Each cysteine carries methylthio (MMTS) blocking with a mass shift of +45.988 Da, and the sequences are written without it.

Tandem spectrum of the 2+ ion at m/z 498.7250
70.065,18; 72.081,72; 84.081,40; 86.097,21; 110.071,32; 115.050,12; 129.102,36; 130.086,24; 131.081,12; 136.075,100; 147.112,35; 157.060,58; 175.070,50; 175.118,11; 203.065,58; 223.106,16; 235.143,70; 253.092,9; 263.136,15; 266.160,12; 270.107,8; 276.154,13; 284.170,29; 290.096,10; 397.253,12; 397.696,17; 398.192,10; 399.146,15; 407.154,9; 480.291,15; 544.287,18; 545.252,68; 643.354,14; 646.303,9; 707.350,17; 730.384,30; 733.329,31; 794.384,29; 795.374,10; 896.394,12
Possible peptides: {"SDSYM(+15.99)LHK": "near certain"}
Modifications: oxidation on M5 | Elemental formula: C42H65N11O15S | Theoretical neutral mass: 995.4382 Da | Precursor mass error: -2.8 ppm | Share of listed intensity explained: 56% | Bonds covered: 6 of 7 | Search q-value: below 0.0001 | Protein: 26S proteasome regulatory subunit 8 homolog (RPT6, Q01939) | Location: 117-124 | Protein's organism: Saccharomyces cerevisiae | Order not fixed by the main ion series: S1-D2
Marked peaks:
mz,ion
84.08,immonium K-NH3
86.10,immonium L/I
110.07,immonium H
129.10,y1-H2O+
130.09,y1-NH3+
136.08,immonium Y
147.11,y1+
175.07,a2+
203.07,b2+
266.16,y2-H2O+
284.17,y2+
290.10,b3+
397.25,y3+
397.70,y6++
480.29,y4-CH4SO+
544.29,y4+
643.35,y5-CH4SO+
707.35,y5+
730.38,y6-CH4SO+
794.38,y6+
Apparently also in the isolation window: VYSTPGDEK (2+, m/z 498.24): b2+ 263.14, y2+ 276.15, y5+ 545.25, y6+ 646.30, y7+ 733.33, y8+ 896.39

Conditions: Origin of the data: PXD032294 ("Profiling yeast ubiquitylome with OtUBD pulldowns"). The sample was obtained from Saccharomyces cerevisiae. Conditions of this sample: material: whole cell lysate, affinity pulldown eluate; medium: YPD; time: mid-exponential phase. Protease for the digest: trypsin. Acquisition was done on Q Exactive.